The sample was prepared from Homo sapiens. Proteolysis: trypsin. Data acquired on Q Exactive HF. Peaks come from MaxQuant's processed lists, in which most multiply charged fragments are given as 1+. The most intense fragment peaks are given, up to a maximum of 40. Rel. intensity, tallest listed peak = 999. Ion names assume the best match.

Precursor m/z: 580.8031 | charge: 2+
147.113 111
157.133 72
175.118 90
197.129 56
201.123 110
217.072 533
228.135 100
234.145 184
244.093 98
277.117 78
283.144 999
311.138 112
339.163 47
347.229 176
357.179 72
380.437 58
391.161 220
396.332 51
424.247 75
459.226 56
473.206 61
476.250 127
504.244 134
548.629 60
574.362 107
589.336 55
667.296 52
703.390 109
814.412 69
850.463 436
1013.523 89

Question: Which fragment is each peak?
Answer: 147.113 [y1 +K], 234.145 [y2 +S], 347.229 [y3 +L], 574.362 [y5 +NL], 703.390 [y6 +E], 850.463 [y7 +F], 1013.523 [y8 +Y], 311.138 [b2 +FY], 283.144 [a2], 201.123 [int. LS], 228.135 [int. NL], 244.093 [int. EN], 277.117 [int. FE], 357.179 [int. ENL], 391.161 [int. FEN], 504.244 [int. FENL]

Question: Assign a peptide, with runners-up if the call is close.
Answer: FYFENLLSK [0.99]

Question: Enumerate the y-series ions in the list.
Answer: y1, y2, y3, y5, y6, y7 and y8.